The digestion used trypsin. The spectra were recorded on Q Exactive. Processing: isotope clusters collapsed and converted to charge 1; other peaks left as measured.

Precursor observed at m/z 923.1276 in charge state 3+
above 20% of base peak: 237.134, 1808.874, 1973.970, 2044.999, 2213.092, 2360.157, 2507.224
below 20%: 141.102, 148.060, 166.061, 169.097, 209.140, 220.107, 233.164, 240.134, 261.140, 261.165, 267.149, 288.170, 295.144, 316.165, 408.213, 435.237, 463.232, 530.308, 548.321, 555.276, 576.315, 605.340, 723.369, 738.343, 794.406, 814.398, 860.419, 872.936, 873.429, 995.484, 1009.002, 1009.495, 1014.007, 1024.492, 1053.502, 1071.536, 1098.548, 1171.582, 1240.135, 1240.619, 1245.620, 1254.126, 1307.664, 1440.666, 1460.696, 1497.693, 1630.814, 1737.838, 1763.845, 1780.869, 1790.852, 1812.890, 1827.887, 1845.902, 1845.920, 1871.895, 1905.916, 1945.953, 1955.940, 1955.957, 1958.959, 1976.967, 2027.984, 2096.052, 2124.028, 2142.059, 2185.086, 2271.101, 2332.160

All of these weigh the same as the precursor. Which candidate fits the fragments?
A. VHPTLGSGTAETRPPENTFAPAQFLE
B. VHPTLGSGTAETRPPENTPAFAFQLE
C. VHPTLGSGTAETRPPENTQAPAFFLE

C, peptide VHPTLGSGTAETRPPENTQAPAFFLE.

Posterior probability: 99%
Marked peaks: 141.102 = int AP-CO | 148.060 = y1 | 169.097 = int AP | 209.140 = a2 | 237.134 = b2 | 240.134 = int APA | 261.140 = y2 | 267.149 = int FF-CO | 295.144 = int FF | 316.165 = int PAF | 408.213 = y3 | 435.237 = b4 | 463.232 = int PAFF | 530.308 = b5-H2O | 548.321 = b5 | 555.276 = y4 | 576.315 = int PAFFL | 605.340 = b6 | 723.369 = y6 | 794.406 = y7 | 872.936 = b17^2 | 1014.007 = b20-H2O^2 | 1071.536 = b21^2 | 1098.548 = b22-NH3^2 | 1171.582 = b23-H2O^2 | 1245.620 = b24-NH3^2 | 1254.126 = b24^2 | 1307.664 = b13 | 1460.696 = y13 | 1630.814 = b16 | 1827.887 = b18-H2O | 1845.902 = b18 | 1955.957 = b19-H2O | 1973.970 = b19 | 2027.984 = b20-NH3 | 2044.999 = b20 | 2124.028 = b21-H2O | 2142.059 = b21 | 2185.086 = a22 | 2213.092 = b22 | 2332.160 = a23 | 2360.157 = b23 | 2507.224 = b24